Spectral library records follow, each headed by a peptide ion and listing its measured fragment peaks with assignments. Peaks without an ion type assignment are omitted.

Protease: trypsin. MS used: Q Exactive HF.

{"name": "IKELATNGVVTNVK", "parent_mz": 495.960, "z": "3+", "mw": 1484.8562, "moz": [129.102, 130.087, 147.113, 246.181, 297.156, 315.165, 343.198, 360.225, 371.229, 414.233, 442.263, 461.271, 542.331, 560.341, 716.428], "rel": [100.0, 11.7, 24.2, 20.6, 29.8, 40.6, 11.0, 21.5, 13.9, 13.0, 9.2, 54.7, 9.4, 86.2, 10.7], "assignment": ["y1-H2O", "y1-NH3", "y1", "y2", "int(VTN-H2O)", "int(VTN)", "y3-NH3", "y3", "b3", "b8++", "int(KELA)", "y4", "y5-H2O", "y5", "y7"]}
Certainty: 0.99

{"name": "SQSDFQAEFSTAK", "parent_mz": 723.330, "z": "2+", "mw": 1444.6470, "moz": [120.081, 129.102, 130.087, 147.113, 199.072, 201.123, 216.098, 218.150, 319.198, 406.232, 553.296, 682.338, 753.377, 1028.509, 1230.556], "rel": [59.7, 100.0, 23.9, 32.3, 27.4, 18.3, 73.7, 16.0, 15.0, 26.7, 28.5, 14.7, 38.3, 13.8, 18.7], "assignment": ["imm(F)", "y1-H2O", "y1-NH3", "y1", "b2-NH3", "y2-NH3", "b2", "y2", "y3", "y4", "y5", "y6", "y7", "y9", "y11"]}
Certainty: 0.99

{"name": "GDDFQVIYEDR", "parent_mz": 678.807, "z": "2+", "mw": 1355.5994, "moz": [120.081, 136.076, 158.092, 173.056, 175.119, 185.165, 200.139, 213.159, 228.135, 270.072, 273.119, 276.133, 288.083, 290.147, 419.189, 582.251, 695.335, 794.403, 905.438, 922.460], "rel": [99.4, 55.8, 12.7, 33.8, 92.0, 15.0, 15.4, 11.8, 12.4, 13.5, 16.5, 26.0, 65.6, 43.3, 17.6, 58.2, 100.0, 78.8, 21.5, 40.0], "assignment": ["imm(F)", "imm(Y)", "y1-NH3", "b2", "y1", "int(VI-CO)", "int(QV-CO)", "int(VI)", "int(QV)", "b3-H2O", "y2-NH3", "int(FQ)", "b3", "y2", "y3", "y4", "y5", "y6", "y7-NH3", "y7"]}
Certainty: 0.99